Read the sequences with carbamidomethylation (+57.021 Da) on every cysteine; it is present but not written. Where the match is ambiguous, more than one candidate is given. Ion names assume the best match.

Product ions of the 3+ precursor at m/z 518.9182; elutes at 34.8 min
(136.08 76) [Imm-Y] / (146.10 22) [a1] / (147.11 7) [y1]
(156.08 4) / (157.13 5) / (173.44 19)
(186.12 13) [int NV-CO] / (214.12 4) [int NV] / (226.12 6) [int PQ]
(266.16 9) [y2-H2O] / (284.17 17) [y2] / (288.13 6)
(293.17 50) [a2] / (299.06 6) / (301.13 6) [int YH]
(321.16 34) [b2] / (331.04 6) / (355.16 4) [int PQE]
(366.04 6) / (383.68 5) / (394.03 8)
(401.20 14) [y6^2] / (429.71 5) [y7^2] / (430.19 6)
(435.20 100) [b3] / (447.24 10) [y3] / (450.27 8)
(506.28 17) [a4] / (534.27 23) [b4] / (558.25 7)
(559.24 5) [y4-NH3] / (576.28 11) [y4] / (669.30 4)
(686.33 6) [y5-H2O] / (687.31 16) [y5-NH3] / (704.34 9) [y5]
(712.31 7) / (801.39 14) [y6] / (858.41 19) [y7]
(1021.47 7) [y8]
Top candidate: [+26.0157]-FFNVYGPQEYHK (confidence 0.90)
Theoretical neutral mass: 1553.7303 Da; Precursor mass error: +1.6 ppm; Cleavages seen: 10 of 11; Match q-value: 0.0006; Species: Fusobacterium nucleatum; Observed mass: 1553.733 Da; Residues whose order the peaks leave open: F1-F2

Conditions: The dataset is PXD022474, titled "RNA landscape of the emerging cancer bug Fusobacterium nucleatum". The sample under study is from Fusobacterium nucleatum subsp. nucleatum ATCC 23726. Sample details: strain: ATCC 23726. Proteins were subjected to digestion with trypsin. Data were collected with HCD fragmentation on Orbitrap Fusion.